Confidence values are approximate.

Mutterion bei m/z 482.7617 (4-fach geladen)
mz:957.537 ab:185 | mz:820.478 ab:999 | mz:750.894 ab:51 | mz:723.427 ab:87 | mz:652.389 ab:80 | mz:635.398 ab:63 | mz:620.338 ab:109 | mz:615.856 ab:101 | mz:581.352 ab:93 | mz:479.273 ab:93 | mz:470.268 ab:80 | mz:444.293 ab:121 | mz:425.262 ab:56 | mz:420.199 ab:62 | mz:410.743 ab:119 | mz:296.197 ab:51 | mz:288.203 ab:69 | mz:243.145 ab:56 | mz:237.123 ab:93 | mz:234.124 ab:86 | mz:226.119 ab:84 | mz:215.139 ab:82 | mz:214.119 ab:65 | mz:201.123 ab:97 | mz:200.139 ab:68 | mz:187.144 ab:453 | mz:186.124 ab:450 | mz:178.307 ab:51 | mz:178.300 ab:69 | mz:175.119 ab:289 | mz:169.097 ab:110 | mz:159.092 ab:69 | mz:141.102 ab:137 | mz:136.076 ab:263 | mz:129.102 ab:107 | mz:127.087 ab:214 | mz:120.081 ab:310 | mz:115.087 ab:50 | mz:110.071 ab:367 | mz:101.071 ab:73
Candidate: NVTINFGPQHPAAHGVLR - confident
Modifications: none
Elemental formula: C86H134N28O23
Theoretical neutral mass: 1927.0177 Da
Precursor error: +0.0 ppm
Explained intensity: 76%
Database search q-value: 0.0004
Protein match: Complex I-49kD (O3P69_011595, A0AAW0T8G9)
Organism: Scylla paramamosain
Observed mass: 1927.018 Da
Order taken from the database: N1-V2, T3-I4, N5-F6, G7-Q9, G15-V16
Assigned peaks:
y8 820.478
internal-TI-CO 187.144
a2 186.124
imm(H) 110.071
imm(F) 120.081
y1 175.119
y9 957.537
internal-PA-CO 141.102
y4 444.293
y8++ 410.743
internal-PA 169.097
y12++ 620.338
internal-VT 201.123
y9++ 479.273
y5 581.352
y7 723.427
internal-PQ 226.119
internal-TI 215.139
y6 652.389
imm(Q) 101.071
y2 288.203
b2 214.119
internal-GPQH 420.199
y14++ 750.894

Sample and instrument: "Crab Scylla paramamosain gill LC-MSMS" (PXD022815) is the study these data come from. Sample species: Scylla paramamosain. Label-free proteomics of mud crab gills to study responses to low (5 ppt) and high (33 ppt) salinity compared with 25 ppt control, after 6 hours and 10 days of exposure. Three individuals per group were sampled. Proteins were proteolysed with trypsin. Mass spectrometer: Orbitrap Fusion Lumos. Fragmentation method: HCD.